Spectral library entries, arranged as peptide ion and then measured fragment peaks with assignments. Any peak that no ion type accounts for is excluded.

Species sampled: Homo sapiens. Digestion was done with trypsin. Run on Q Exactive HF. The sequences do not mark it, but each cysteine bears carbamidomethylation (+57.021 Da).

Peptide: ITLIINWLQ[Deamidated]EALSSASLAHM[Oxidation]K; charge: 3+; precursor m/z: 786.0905
(310.2113,100%) = b3-H2O / (947.4581,81%) = y9 / (215.1390,62%) = b2 / (328.2229,57%) = b3 / (187.1432,57%) = a2
(197.1286,53%) = b2-H2O / (1060.5409,51%) = y10 / (860.4343,42%) = y8 / (1389.6681,38%) = y13 / (1131.5823,36%) = y11
(441.3067,35%) = b4 / (414.2112,34%) = internal-INW / (199.1799,33%) = internal-LI-CO / (431.2067,29%) = y3 / (413.3109,29%) = a4
(883.4586,29%) = y9-CH4SO / (773.3910,28%) = y7 / (1260.6111,28%) = y12 / (958.4787,27%) = y17^2 / (1502.7454,27%) = y14
(996.5490,26%) = y10-CH4SO / (901.9414,23%) = y16^2 / (844.9171,23%) = y15^2 / (702.3561,23%) = y6 / (502.2433,23%) = y4
(227.1755,20%) = internal-LI / (527.2976,17%) = internal-IINW / (301.1295,17%) = internal-NW / (294.1472,16%) = y2 / (173.1288,16%) = internal-LS-CO
(1015.5383,16%) = y18^2 M+1 / (228.1339,15%) = internal-IN / (926.4797,14%) = y17-CH4SO^2 / (201.1234,9%) = internal-LS / (423.2960,9%) = b4-H2O
(638.3615,9%) = y6-CH4SO / (273.1346,8%) = internal-NW-CO / (259.0919,8%) = internal-Q[Deamidated]E / (1015.0294,8%) = y18^2 / (341.2162,7%) = internal-IIN
(929.4517,7%) = y9-H2O / (615.3265,7%) = y5 / (241.0822,6%) = internal-Q[Deamidated]E-H2O / (1071.5544,6%) = y19^2 / (752.3813,6%) = y14^2 M+1
(751.8849,5%) = y14^2 / (695.3327,5%) = y13^2 / (554.3821,5%) = b5 / (230.1501,5%) = y2-CH4SO / (243.1330,5%) = internal-LQ[Deamidated]
(543.2526,4%) = internal-NWLQ[Deamidated]
Match confidence: 0.99